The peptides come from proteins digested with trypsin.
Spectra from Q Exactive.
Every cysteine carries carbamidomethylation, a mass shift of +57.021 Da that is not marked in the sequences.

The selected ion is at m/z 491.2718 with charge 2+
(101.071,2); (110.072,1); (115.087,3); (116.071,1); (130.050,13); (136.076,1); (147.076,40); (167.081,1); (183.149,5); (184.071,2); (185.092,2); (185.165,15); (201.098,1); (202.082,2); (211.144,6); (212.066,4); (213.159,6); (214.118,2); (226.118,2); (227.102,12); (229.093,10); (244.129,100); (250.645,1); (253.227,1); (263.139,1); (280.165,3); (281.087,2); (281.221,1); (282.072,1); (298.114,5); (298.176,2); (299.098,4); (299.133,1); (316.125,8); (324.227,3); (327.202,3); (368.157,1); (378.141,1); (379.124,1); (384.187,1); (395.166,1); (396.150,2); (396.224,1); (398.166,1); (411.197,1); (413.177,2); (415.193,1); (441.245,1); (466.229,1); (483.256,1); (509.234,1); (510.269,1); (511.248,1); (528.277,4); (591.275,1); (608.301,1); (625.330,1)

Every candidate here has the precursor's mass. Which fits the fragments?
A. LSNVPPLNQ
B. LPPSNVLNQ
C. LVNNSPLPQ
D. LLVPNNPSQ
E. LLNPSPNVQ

C, sequence LVNNSPLPQ. Matched b and y ion counts: 1 for A, 2 for B, 7 for C, 1 for D and 1 for E.

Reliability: confident
Ions assigned: 147.076: y1 | 244.129: y2 | 213.159: b2 | 327.202: b3 | 441.245: b4 | 528.277: b5 | 625.330: b6 | 130.050: y1-NH3 | 226.118: y2-H2O | 227.102: y2-NH3 | 510.269: b5-H2O | 511.248: b5-NH3 | 608.301: b6-NH3 | 185.165: a2 | 167.081: int(SP-H2O) | 183.149: int(PL-CO) | 184.071: int(NS-H2O) | 185.092: int(SP) | 201.098: int(NN-CO) | 202.082: int(NS) | 211.144: int(PL) | 214.118: int(VN) | 229.093: int(NN) | 280.165: int(SPL-H2O) | 298.114: int(NNS-H2O) | 298.176: int(SPL) | 299.133: int(NSP) | 316.125: int(NNS) | 413.177: int(NNSP) | 415.193: int(VNNS) | 101.071: imm(Q)